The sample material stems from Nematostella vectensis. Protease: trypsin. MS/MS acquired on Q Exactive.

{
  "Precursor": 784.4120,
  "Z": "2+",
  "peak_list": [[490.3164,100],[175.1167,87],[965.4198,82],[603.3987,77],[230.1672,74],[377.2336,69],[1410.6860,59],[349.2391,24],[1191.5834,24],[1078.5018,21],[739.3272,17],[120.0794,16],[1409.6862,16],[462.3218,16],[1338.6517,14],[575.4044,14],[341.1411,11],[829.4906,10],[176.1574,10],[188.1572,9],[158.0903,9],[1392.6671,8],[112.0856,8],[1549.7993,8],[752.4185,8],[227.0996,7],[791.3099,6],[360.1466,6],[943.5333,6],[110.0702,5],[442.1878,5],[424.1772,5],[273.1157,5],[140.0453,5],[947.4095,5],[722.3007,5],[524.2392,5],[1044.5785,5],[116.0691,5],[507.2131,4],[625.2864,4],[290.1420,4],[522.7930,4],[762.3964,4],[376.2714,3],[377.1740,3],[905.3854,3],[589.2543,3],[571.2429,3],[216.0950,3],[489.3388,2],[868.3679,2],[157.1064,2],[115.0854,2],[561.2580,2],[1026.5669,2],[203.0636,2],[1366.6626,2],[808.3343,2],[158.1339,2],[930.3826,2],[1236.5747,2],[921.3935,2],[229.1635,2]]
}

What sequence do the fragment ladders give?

The neutral mass is 1566.809 Da for the 2+ precursor at m/z 784.4120.

y ladder as read from the C-terminus, with water plus a proton (19.018) as the base:
y1 175.1167: +156.0989 = R
y2 290.1420: +115.0253 = D
y3 377.1740: +87.0320 = S
y4 524.2392: +147.0652 = F
y5 625.2864: +101.0472 = T
y6 739.3272: +114.0408 = N
y7 868.3679: +129.0407 = E
y8 965.4198: +97.0519 = P
y9 1078.5018: +113.0820 = L/I
y10 1191.5834: +113.0816 = L/I
From the end of the y ladder to the whole peptide (MH+): 376.23 = F with the terminal +229.16

b-ion series, N-terminus onward, starting at 1.007 (a proton):
b1 377.2336: +376.2263 = F with the terminal +229.16
b2 490.3164: +113.0828 = L/I
b3 603.3987: +113.0823 = L/I
b5 829.4906: +226.0919 = a gap, perhaps E + P
b6 943.5333: +114.0427 = N
b7 1044.5785: +101.0452 = T

[TMT6plex]-FLIPENTFSDR, calculated mass 1566.824 Da, is the peptide that was matched. Telling L from I takes more than these masses.

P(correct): 0.99
Fragment matches: b2 490.3164; y1 175.1167; y8 965.4198; b3 603.3987; tag ion 230.1672; b1 377.2336; a1 349.2391; y10 1191.5834; y9 1078.5018; y6 739.3272; imm. F 120.0794; a2 462.3218; a3 575.4044; int(PEN) 341.1411; b5 829.4906; y1-NH3 158.0903; imm. R-NH3 112.0856; int(PE) 227.0996; y3-NH3 360.1466; b6 943.5333; int(PENT) 442.1878; y2-NH3 273.1157; y8-H2O 947.4095; y6-NH3 722.3007; y4 524.2392; b7 1044.5785; y4-NH3 507.2131; y5 625.2864; y2 290.1420; y3 377.1740; int(PENTF) 589.2543; int(NT) 216.0950; y7 868.3679; y1-H2O 157.1064; b7-H2O 1026.5669; int(SD) 203.0636